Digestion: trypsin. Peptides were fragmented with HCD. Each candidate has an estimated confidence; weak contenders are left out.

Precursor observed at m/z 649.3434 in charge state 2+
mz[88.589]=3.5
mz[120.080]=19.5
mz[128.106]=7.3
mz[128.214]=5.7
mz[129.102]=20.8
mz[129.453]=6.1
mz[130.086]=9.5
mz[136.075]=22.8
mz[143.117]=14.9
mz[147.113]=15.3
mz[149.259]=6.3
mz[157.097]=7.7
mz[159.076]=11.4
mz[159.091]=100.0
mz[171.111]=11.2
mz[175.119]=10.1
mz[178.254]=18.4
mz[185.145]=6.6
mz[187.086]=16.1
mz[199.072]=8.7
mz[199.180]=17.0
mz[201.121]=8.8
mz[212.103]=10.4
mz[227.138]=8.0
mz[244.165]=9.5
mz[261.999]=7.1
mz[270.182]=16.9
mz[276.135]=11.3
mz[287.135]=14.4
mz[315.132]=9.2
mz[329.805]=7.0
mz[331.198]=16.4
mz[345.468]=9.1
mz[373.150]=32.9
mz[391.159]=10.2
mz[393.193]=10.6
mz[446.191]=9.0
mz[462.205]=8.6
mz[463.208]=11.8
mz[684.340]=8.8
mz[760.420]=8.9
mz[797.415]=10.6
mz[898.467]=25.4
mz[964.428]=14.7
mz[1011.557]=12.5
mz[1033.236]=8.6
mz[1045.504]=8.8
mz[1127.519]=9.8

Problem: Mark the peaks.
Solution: 147.11 is y1 +K | 244.17 is y2 +P | 684.34 is y5 +YYN | 797.42 is y6 +L | 898.47 is y7 +T | 1011.56 is y8 +I | 159.08 is b2 +SA | 287.14 is b3 +Q | 129.10 is y1-H2O | 130.09 is y1-NH3 | 227.14 is y2-NH3 | 136.08 is Y immonium

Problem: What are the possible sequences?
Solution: SAQITLYYNPK
ID confidence: 99%